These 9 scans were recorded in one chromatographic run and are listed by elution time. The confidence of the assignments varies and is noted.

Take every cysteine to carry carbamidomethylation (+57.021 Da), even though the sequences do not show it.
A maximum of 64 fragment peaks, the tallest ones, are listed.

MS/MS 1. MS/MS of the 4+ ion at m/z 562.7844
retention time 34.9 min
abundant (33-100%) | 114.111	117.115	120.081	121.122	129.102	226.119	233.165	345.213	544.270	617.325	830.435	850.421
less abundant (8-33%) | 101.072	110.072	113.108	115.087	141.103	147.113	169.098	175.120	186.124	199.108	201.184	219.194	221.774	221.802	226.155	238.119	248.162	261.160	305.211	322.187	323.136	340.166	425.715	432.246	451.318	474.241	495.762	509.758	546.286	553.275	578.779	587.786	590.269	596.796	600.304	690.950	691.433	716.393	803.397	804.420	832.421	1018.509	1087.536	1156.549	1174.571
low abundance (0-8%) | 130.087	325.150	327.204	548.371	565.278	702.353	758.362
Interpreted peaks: 617.325: y6+, 345.213: y3+, 850.421: b7+, 129.102: y1-H2O+, 233.165: a2+, 544.270: b15+++, 120.081: F immonium, 226.119: int(PQ), 830.435: y8+, 425.715: b7++, 509.758: b9++, 546.286: y5+, 587.786: b11-H2O++, 432.246: y4+, 474.241: b8++, 716.393: y7+, 110.072: H immonium, 147.113: y1+, 1174.571: b11-H2O+, 141.103: int(PA-CO), 553.275: b10++, 169.098: int(PA), 261.160: b2+, 596.796: b11++, 1018.509: b9+, 248.162: y2+, 101.072: Q immonium, 199.108: int(PT), 1087.536: b10-H2O+, 600.304: y6-NH3+, 327.204: y3-H2O+, 130.087: y1-NH3+
Rank 1: FILHHSDPASSPQNVANSPTK at M+1 (confidence 90%)
Explained intensity: 62%
Bonds covered: 14 of 20
Precursor neutral mass: 2247.108 Da (M+1 peak)
Order not shown by the fragments: F1-I2, L3-D7, P12-Q13

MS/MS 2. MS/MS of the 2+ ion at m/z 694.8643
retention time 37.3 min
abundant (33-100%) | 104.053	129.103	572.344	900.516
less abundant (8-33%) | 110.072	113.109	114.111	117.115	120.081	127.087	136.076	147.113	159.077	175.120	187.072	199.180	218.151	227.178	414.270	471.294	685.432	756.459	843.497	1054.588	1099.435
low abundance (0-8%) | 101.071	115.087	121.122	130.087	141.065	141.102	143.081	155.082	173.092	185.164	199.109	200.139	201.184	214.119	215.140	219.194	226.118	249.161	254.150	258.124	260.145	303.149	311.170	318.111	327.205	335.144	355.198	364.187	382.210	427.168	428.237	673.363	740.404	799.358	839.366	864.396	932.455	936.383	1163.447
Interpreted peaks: 900.516: y10+, 129.103: y1-H2O+, 572.344: y6+, 104.053: M immonium, 471.294: y5+, 187.072: b2+, 127.087: int(GP-CO), 685.432: y7+, 843.497: y9+, 218.151: y2+, 159.077: a2+, 756.459: y8+, 414.270: y4+, 147.113: y1+, 1054.588: y11-NH3+, 318.111: b3+, 130.087: y1-NH3+, 303.149: int(MK(+43.01)), 200.139: y2-H2O+, 155.082: int(GP), 215.140: int(IT), 355.198: int(TGPV), 254.150: int(GPV)
Rank 1: GEMK(+43.01)GSAITGPVAK (confidence 95%)
Error: +0.8 ppm
Explained intensity: 63%
Bonds covered: 11 of 13
Precursor neutral mass: 1387.714 Da
Order not shown by the fragments: G1-E2, P11-V12

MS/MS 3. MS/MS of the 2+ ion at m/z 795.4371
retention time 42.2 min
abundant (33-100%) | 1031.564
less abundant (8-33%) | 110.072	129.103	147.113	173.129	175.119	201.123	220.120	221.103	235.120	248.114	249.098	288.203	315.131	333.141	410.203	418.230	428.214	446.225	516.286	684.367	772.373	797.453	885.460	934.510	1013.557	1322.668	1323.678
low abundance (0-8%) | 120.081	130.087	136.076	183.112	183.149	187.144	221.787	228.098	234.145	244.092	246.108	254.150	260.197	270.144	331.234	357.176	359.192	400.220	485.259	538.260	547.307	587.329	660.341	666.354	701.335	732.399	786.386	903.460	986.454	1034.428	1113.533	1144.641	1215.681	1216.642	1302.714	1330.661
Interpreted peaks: 1031.564: y9+, 446.225: b5+, 516.286: y9++, 110.072: H immonium, 129.103: y1-H2O+, 333.141: int(SSSA), 147.113: y1+, 428.214: b5-H2O+, 684.367: y6+, 797.453: y7+, 418.230: a5+, 201.123: b2+, 235.120: int(PH), 934.510: y8+, 1013.557: y9-H2O+, 173.129: a2+, 270.144: b3-H2O+, 130.087: y1-NH3+, 701.335: int(PHLHSE), 547.307: y5+, 228.098: int(SSA-H2O), 357.176: b4-H2O+, 260.197: y2+, 246.108: int(SSA), 666.354: y6-H2O+, 485.259: int(PHLH), 1144.641: y10+, 331.234: y3+, 1302.714: y12+, 359.192: int(SSAI), 1215.681: y11+, 183.112: b2-H2O+, 1330.661: b13+
Rank 1: LSSSAIPHLHSEALK (confidence 99%)
Error: +1.5 ppm
Explained intensity: 60%
Bonds covered: 12 of 14
Precursor neutral mass: 1588.860 Da
Order not shown by the fragments: L1-S2, S11-E12

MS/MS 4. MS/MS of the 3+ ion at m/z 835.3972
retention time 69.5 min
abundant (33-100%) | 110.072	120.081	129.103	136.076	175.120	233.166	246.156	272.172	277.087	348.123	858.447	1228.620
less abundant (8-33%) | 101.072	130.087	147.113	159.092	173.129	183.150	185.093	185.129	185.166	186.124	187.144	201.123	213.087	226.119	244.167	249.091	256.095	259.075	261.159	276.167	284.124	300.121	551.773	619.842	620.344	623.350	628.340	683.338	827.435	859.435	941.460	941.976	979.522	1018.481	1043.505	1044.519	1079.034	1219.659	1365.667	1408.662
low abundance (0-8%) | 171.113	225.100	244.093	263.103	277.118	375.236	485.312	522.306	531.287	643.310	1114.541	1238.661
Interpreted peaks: 1228.620: y11+, 120.081: F immonium, 246.156: y2+, 348.123: b3+, 277.087: b2+, 110.072: H immonium, 175.120: y1+, 858.447: y8+, 249.091: a2+, 201.123: int(IS), 1018.481: y9+, 173.129: int(IS-CO), 941.460: y18++, 259.075: b2-H2O+, 284.124: b3-CH4SO+, 1043.505: y20++, 213.087: b2-CH4SO+, 1365.667: y12+, 1079.034: y21++, 683.338: y12++, 171.113: int(LG), 531.287: y5+, 1114.541: y22++, 225.100: int(SH), 244.093: int(GDA)
Rank 1: M(+15.99)EAAGFTISGASHPICPVMLGDAR (confidence 90%)
Error: +1.6 ppm
Explained intensity: 54%
Bonds covered: 11 of 23
Precursor neutral mass: 2503.170 Da
Order not shown by the fragments: M1-E2, G5-F6, T7-S12, P14-I15, P17-M19, L20-D22
Probable second peptide in the scan: FLGDEQDQITFVTR (2+, m/z 834.92): 261.159: b2+, 276.167: y2+, 375.236: y3+, 522.306: y4+, 623.350: y5+, 979.522: y8+, 1408.662: y12+

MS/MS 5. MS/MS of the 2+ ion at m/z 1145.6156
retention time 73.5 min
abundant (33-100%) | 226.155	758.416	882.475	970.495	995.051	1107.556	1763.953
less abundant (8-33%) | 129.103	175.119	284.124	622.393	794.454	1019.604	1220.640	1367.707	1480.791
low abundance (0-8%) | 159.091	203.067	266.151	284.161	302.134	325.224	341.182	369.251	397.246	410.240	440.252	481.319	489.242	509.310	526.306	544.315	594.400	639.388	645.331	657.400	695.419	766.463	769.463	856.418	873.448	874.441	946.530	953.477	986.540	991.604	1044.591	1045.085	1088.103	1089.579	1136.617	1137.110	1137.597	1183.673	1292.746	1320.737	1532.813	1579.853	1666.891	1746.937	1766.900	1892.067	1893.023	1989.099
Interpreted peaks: 226.155: int(PK), 970.495: y10+, 758.416: y8+, 995.051: y19++, 1107.556: y11+, 882.475: y17++, 1763.953: y17+, 1367.707: y13+, 1220.640: y12+, 1480.791: y14+, 175.119: y1+, 622.393: int(PKPSVL), 284.124: b3-H2O+, 509.310: int(PKPSV), 1137.110: prec-NH3++, 1320.737: b12+, 645.331: y7+, 873.448: y9+, 397.246: int(PSVL), 284.161: int(SVP), 544.315: int(PSVLF), 1088.103: y21++, 489.242: y5+, 203.067: b2+, 657.400: int(PSVLFL), 1666.891: y16+, 1579.853: y15+, 946.530: y18++, 1136.617: prec-H2O++, 1045.085: y20++ iso1, 1989.099: y19+, 266.151: int(SVP-H2O), 986.540: y19-NH3++, 302.134: b3+, 1532.813: b14+, 1292.746: a12+, 410.240: int(PKPS), 856.418: y9-NH3+, 953.477: y10-NH3+, 1044.591: y20++, 325.224: int(VPK), 1183.673: b11+
Rank 1: DSVPKPSVLFLHPDLGVGGAER (confidence 99%)
Error: +2.1 ppm
Explained intensity: 83%
Bonds covered: 17 of 21
Precursor neutral mass: 2289.217 Da
Order not shown by the fragments: G16-V17, G18-E21

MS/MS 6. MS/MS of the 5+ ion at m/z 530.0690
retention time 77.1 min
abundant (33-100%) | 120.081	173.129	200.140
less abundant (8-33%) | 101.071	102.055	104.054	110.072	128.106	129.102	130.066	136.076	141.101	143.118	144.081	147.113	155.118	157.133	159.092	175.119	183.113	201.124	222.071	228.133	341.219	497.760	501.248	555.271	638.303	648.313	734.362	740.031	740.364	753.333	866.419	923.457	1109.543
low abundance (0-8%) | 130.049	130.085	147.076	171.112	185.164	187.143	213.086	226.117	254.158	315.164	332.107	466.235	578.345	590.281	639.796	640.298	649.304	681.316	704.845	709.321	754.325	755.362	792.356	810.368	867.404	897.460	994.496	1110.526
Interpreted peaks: 173.129: a2+, 200.140: int(IN-CO), 159.092: W immonium, 740.364: y17+++ iso1, 638.303: y4+, 175.119: y1+, 201.124: b2+, 341.219: int(INL), 648.313: y9++, 740.031: y17+++, 753.333: y5+, 866.419: y6+, 136.076: Y immonium, 183.113: b2-H2O+, 1109.543: y8+, 110.072: H immonium, 497.760: y7++, 555.271: y8++, 501.248: y3+, 228.133: int(IN), 102.055: E immonium, 704.845: y10++, 315.164: b3+, 994.496: y7+, 640.298: y9-NH3++ iso1, 639.796: y9-NH3++, 213.086: int(PD)
Rank 1: SINLPRPDNETLWDKLDHYYR at M+1 (confidence 90%)
Explained intensity: 59%
Bonds covered: 12 of 20
Precursor neutral mass: 2645.309 Da (M+1 peak)
Order not shown by the fragments: S1-I2, P5-T11

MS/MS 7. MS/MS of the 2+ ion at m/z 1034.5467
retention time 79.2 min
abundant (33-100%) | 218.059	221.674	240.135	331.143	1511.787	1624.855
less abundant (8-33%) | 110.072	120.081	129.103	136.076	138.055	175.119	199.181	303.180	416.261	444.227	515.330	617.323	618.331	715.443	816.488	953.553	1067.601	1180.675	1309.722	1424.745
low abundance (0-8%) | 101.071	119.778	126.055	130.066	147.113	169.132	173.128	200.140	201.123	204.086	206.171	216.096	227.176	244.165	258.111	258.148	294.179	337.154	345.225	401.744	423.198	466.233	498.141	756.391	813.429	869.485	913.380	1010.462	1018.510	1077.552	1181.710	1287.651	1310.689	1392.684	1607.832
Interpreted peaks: 331.143: b3+, 218.059: b2+, 1511.787: y14+, 1624.855: y15+, 1067.601: y10+, 175.119: y1+, 816.488: y8+, 1309.722: y12+, 1180.675: y11+, 444.227: b4+, 110.072: H immonium, 1424.745: y13+, 715.443: y7+, 199.181: int(LI-CO), 953.553: y9+, 416.261: y4+, 515.330: y5+, 303.180: y3+, 173.128: int(LS-CO), 869.485: y16++, 201.123: int(LS), 1607.832: y15-NH3+, 756.391: y14++, 227.176: int(LI)
Rank 1: GCLILSDELNHTSLVLGAR (confidence 99%)
Error: +0.3 ppm
Explained intensity: 61%
Bonds covered: 15 of 18
Precursor neutral mass: 2067.079 Da
Order not shown by the fragments: G1-C2, S13-L14, G17-A18

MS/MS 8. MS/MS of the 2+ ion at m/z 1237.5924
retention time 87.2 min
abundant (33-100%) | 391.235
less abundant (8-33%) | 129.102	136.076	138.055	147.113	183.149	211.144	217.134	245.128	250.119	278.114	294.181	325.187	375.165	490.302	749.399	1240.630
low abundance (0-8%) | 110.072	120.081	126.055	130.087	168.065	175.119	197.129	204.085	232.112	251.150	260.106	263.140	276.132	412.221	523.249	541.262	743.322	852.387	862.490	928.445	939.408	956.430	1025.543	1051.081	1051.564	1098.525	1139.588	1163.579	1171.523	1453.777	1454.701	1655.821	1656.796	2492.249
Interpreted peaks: 391.235: y3+, 250.119: a2+, 325.187: int(PLN), 490.302: y4+, 136.076: Y immonium, 1240.630: y10+, 183.149: int(PL-CO), 294.181: y2+, 375.165: b3+, 217.134: int(PF-CO), 245.128: int(PF), 749.399: y6+, 211.144: int(PL), 147.113: y1+, 129.102: y1-H2O+, 278.114: b2+, 130.087: y1-NH3+, 412.221: int(PLNS), 862.490: y7+, 1655.821: y14+, 120.081: F immonium, 1025.543: y8+, 197.129: int(VP), 541.262: int(PLNSE), 1139.588: y9+, 260.106: b2-H2O+, 1098.525: y19++
Rank 1: NYPLNSESDNVTNYICVVPFK at M+1 (confidence 90%)
Explained intensity: 82%
Bonds covered: 12 of 20
Precursor neutral mass: 2473.170 Da (M+1 peak)
Order not shown by the fragments: N1-Y2, L4-E7, S8-V11, C16-V17

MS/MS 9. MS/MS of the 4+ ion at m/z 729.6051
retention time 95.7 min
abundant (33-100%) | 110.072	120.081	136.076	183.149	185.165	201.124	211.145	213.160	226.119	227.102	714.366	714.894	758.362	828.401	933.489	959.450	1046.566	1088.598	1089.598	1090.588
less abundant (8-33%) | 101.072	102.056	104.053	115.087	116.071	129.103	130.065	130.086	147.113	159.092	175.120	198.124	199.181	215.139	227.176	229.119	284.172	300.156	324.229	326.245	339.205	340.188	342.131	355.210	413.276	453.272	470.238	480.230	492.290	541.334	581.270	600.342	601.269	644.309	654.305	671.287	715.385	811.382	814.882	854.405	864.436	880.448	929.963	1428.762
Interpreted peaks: 758.362: b14++, 828.401: y7+, 201.124: a2+, 959.450: y8+, 110.072: H immonium, 714.366: y6+, 601.269: y5+, 104.053: M immonium, 129.103: y1-H2O+, 229.119: b2+, 339.205: int(PQL), 147.113: y1+, 470.238: y4+, 102.056: E immonium, 284.172: y2+, 101.072: Q immonium, 355.210: y3+, 130.086: y1-NH3+, 811.382: y7-NH3+, 480.230: y8++
Rank 1: VEPQLAEDQPVHGDLDLVMNLMDAHK at M+1 (confidence 60%); VEPQ(+0.98)LAEDQPVHGDLDLVMNLMDAHK (confidence 15%); VEPQLAEDQ(+0.98)PVHGDLDLVMNLMDAHK (confidence 15%)
Precursor neutral mass: 2914.391 Da (M+1 peak)

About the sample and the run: Sample: Homo sapiens. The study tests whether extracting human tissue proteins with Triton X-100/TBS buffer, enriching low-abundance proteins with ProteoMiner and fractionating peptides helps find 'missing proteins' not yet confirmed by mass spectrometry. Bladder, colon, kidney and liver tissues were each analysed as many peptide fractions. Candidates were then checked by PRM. The protease here was trypsin. Peptide fragmentation: HCD.